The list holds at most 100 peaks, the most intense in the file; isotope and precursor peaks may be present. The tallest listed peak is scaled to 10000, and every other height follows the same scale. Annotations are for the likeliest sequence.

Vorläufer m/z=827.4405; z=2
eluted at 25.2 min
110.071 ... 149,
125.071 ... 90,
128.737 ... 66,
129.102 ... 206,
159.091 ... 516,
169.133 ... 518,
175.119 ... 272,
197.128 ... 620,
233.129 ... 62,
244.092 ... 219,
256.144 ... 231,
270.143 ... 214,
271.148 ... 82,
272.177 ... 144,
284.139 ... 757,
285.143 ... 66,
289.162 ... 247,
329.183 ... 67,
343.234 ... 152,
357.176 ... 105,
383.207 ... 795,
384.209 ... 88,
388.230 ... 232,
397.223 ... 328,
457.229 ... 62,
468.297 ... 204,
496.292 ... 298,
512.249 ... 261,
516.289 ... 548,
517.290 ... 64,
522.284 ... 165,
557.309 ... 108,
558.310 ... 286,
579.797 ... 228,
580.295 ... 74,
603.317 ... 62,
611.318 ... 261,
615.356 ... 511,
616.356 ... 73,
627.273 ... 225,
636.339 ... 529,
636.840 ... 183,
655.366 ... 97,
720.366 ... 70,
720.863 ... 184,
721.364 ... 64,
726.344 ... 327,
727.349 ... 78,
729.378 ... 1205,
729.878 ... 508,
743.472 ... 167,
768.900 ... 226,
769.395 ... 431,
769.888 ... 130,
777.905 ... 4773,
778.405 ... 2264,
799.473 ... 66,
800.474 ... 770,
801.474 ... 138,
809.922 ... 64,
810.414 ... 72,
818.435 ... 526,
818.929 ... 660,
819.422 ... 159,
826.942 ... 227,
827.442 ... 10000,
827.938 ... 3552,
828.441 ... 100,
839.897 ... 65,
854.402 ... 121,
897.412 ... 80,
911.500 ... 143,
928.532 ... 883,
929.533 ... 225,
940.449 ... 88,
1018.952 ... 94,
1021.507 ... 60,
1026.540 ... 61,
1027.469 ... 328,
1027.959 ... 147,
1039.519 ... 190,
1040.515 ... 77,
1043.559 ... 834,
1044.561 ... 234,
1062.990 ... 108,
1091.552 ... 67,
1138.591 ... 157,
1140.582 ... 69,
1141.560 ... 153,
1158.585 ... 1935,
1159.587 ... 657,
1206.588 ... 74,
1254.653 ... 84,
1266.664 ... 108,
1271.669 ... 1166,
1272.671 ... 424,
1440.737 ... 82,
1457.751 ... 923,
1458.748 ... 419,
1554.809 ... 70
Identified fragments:
W immonium 159.091
a(2) 169.133
y(1) 175.119
b(2) 197.128
internal DQ 244.092
internal PW-28 256.144
internal PW 284.139
internal PW isotope 285.143
y(2) 289.162
b(3) 383.207
b(3) isotope 384.209
y(3) 388.230
internal PWI 397.223
a(4) 468.297
b(4) 496.292
internal PWID 512.249
y(4) 516.289
y(4) isotope 517.290
y(9)^2+ 522.284
y(10)^2+ 579.797
y(10)^2+ isotope 580.295
b(5) 611.318
y(5) 615.356
y(5) isotope 616.356
internal PWIDD 627.273
y(11)^2+ 636.339
y(11)^2+ isotope 636.840
y(12)-18^2+ 720.366
y(12)-17^2+ 720.863
y(12)-17^2+ isotope 721.364
b(6) 726.344
b(6) isotope 727.349
y(12)^2+ 729.378
y(12)^2+ isotope 729.878
y(13)-18^2+ 768.900
y(13)-17^2+ 769.395
y(13)^2+ 777.905
y(13)^2+ isotope 778.405
y(7) 800.474
y(7) isotope 801.474
parent-18^2+ 818.435
parent-17^2+ 818.929
parent^2+ 827.442
parent^2+ isotope 827.938
parent^2+ 2nd isotope 828.441
b(7) 854.402
y(8)-17 911.500
y(8) 928.532
y(8) isotope 929.533
b(9)-18 1021.507
y(9)-17 1026.540
b(9) 1039.519
b(9) isotope 1040.515
y(9) 1043.559
y(9) isotope 1044.561
b(10) 1138.591
y(10)-18 1140.582
y(10)-17 1141.560
y(10) 1158.585
y(10) isotope 1159.587
y(11)-17 1254.653
y(11) 1271.669
y(11) isotope 1272.671
y(12) 1457.751
y(12) isotope 1458.748
y(13) 1554.809
Proposed peptide: VPWIDDQGKVQVNR
Estimated confidence: 99%
Alternative assignments: nothing close
Modifications: none
Chemical formula: C73H116N22O22
Precursor mass error: +1.8 ppm
Intensity explained: 91%
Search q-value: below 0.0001
Source protein: Glutamate dehydrogenase (Amuc_2051, B2UP90)
Residues: 64-77
Observed mass: 1652.866 Da

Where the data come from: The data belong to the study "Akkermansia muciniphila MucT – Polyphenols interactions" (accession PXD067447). Source organism: Akkermansia muciniphila ATCC BAA-835. Conditions of this sample: strain: MucT (ATCC BAA-835); material: cells; medium: basal medium; treatment: vehicle control; time: 21 h. The digestion used trypsin. Acquisition details: instrument Orbitrap Exploris 480, fragmentation HCD.